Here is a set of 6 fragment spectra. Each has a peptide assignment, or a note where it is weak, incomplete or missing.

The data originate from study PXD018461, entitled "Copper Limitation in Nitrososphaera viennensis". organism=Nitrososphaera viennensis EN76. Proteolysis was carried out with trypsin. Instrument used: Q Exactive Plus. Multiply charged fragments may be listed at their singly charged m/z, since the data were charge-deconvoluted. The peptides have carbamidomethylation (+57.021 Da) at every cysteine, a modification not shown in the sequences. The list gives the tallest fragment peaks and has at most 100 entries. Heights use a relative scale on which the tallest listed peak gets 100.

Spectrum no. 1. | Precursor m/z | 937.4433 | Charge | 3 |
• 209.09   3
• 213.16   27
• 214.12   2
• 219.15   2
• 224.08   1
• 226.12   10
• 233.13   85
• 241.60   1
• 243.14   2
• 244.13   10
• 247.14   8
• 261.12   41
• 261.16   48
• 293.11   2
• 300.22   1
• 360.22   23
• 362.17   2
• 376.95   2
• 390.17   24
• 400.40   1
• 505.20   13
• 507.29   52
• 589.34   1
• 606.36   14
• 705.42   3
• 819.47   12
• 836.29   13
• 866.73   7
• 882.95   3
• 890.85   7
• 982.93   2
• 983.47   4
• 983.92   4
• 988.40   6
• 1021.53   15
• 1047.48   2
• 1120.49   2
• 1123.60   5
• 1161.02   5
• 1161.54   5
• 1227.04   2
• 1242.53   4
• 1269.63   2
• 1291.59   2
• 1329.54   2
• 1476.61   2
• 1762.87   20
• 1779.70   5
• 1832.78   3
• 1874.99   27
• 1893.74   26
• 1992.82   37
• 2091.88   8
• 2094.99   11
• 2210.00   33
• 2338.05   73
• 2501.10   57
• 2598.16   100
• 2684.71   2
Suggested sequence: VIPYEDESDSRYSFTSDNVVFVNK
Posterior probability: 0.99
Runners-up: nothing close
Explained peaks: y22 (2598.16), internal PY-CO (233.13), y20 (2338.05), y21 (2501.10), y4 (507.29), y2 (261.16), internal PY (261.12), b2 (213.16), internal PYE (390.17), y3 (360.22), y15 (1762.87), y9 (1021.53), y5 (606.36), internal PYED (505.20), y7 (819.47), y2-NH3 (244.13), internal VF (247.14), y20-NH3^2+ (1161.02), y21-NH3^2+ (1242.53), y6 (705.42), y18^2+ (1047.48), internal VF-CO (219.15), y11 (1269.63), b11 (1291.59), y2-H2O (243.14), internal YE (293.11), internal NV (214.12)

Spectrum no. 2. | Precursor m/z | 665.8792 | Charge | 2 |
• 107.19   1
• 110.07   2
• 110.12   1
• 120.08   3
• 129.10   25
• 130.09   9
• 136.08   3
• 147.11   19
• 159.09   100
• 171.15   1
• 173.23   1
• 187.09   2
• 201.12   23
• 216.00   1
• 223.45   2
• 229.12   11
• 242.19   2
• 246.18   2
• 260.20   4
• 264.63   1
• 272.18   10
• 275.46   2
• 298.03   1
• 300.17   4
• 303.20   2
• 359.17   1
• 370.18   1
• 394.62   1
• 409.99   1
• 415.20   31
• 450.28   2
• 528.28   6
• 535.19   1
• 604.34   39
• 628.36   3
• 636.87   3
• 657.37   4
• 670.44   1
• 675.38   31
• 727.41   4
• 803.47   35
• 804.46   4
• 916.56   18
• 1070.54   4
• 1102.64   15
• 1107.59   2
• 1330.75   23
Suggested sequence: DLWLKAPGFGVK
Posterior probability: 0.99
Runners-up: nothing close
Explained peaks: imm. W (159.09), y6 (604.34), y8 (803.47), y7 (675.38), b3 (415.20), y1-H2O (129.10), a2 (201.12), parent (1330.75), y1 (147.11), y9 (916.56), y10 (1102.64), b2 (229.12), internal LW-CO (272.18), y1-NH3 (130.09), b4 (528.28), parent-NH3^2+ (657.37), internal LW (300.17), b6 (727.41), imm. F (120.08), internal LK (242.19), y2 (246.18), y3 (303.20), y4 (450.28), internal PGFG (359.17)

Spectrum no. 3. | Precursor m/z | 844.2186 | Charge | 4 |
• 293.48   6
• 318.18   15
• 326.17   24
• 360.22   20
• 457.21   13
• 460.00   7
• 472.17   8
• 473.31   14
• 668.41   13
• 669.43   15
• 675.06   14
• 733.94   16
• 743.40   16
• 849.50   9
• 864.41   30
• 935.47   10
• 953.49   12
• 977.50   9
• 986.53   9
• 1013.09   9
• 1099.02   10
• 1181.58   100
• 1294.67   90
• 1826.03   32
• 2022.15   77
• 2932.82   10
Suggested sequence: SNEEIVVVGDGRPMGIVTPKDALELILPQKR
Posterior probability: 0.60
Runners-up: something else - 0.40
Explained peaks: y18 (2022.15)

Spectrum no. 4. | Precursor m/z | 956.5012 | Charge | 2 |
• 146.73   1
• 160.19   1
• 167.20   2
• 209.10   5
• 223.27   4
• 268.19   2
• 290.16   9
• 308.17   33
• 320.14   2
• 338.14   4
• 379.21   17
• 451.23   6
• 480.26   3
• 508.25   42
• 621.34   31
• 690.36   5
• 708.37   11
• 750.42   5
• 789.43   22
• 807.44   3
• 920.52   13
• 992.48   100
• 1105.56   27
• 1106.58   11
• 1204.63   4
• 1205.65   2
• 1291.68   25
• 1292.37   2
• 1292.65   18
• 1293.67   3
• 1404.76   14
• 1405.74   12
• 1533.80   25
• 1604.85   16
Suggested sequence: AVHAEISVIPVTGSTSMGR
Posterior probability: 0.90
Runners-up: nothing close
Explained peaks: y10 (992.48), b5 (508.25), b3 (308.17), b6 (621.34), y11 (1105.56), y15 (1533.80), y13 (1291.68), b8-H2O (789.43), b4 (379.21), y16 (1604.85), y14 (1404.76), b9 (920.52), b7 (708.37), b3-H2O (290.16), internal HAEI (451.23), b7-H2O (690.36), internal HA (209.10), internal HAE (338.14), y12 (1204.63), a5 (480.26), b8 (807.44), internal HAE-H2O (320.14)

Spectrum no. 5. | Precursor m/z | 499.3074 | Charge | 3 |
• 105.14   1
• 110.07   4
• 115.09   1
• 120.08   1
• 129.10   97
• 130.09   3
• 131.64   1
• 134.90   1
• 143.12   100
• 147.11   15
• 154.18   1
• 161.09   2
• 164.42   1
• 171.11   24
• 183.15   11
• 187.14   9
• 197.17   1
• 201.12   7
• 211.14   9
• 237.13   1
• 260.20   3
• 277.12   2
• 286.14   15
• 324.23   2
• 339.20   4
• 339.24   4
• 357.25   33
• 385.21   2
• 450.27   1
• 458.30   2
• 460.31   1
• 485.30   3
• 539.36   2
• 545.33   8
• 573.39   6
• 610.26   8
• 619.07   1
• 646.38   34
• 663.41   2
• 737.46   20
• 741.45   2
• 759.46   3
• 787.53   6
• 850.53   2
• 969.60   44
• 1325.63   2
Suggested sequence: GLDLKPLITSTPIK
Posterior probability: 0.99
Runners-up: nothing close
Explained peaks: a2 (143.12), y1-H2O (129.10), y9 (969.60), y6 (646.38), y3 (357.25), b2 (171.11), b7 (737.46), y1 (147.11), b3 (286.14), internal PL-CO (183.15), internal PL (211.14), y5 (545.33), y3-H2O (339.24), y7 (759.46), y1-NH3 (130.09), y2 (260.20), y9^2+ (485.30), y4 (458.30), internal PLI (324.23), y12^2+ (663.41), b8 (850.53), y7-H2O (741.45)

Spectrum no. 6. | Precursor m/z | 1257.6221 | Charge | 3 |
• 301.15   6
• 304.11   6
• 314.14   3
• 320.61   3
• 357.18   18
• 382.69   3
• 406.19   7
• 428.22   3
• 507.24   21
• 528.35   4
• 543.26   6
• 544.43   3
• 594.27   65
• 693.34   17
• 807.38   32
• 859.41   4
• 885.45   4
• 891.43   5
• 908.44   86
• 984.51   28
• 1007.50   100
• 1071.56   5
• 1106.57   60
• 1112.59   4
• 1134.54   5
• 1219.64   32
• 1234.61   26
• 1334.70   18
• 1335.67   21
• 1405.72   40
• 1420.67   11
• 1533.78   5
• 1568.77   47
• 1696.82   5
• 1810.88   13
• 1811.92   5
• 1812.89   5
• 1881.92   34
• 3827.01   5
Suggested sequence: VSNVNKDQVSYWINEIANQYADLVVTNVSTGSDK
Posterior probability: 0.99
Runners-up: nothing close
Explained peaks: y10 (1007.50), y9 (908.44), y6 (594.27), y11 (1106.57), y15 (1568.77), y14 (1405.72), y18 (1881.92), y8 (807.38), y12 (1219.64), b9 (984.51), b11 (1234.61), y5 (507.24), y13 (1334.70), internal INE (357.18), y7 (693.34), y17 (1810.88), b12 (1420.67), y4 (406.19), b3 (301.15), internal WINE (543.26), b13 (1533.78), y16 (1696.82), b10 (1071.56), b33^2+ (1812.89), b8 (885.45), internal ANQ (314.14)